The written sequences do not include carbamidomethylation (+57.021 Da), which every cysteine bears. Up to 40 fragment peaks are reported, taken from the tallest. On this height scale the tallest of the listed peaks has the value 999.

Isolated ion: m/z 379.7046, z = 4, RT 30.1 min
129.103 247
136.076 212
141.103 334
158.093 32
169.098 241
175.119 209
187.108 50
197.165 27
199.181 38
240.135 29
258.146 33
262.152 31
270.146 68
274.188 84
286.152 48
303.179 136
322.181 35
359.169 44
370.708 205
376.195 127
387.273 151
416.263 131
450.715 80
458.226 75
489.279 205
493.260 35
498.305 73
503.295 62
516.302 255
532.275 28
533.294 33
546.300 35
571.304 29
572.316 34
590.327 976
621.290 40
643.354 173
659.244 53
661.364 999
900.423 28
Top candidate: LKYEHDNISLQR, probability 90%
Modified residues: none; Monoisotopic mass: 1514.7841 Da; Matched intensity: 16%; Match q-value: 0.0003; Organism: Cricetulus griseus; Measured neutral mass: 1514.789 Da; Residues whose order the peaks leave open: L1-N7
Ions assigned: 136.08: Y immonium, 158.09: y1-NH3+, 175.12: y1+, 286.15: y2-NH3+, 303.18: y2+, 416.26: y3+, 450.72: b7++, 503.30: y4+, 900.42: b7+

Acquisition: Taxon: Cricetulus griseus. Conditions of this sample: strain: CHO-K1GS (non-antibody producing); material: cell pellet; medium: CD FortiCHO with 4 mM L-glutamine; treatment: cycloheximide before harvest; dose: 100 µg/ml for 5 min; time: 96 h (exponential phase). Proteins were digested with trypsin. The instrument was Orbitrap Eclipse, and the fragmentation method was HCD.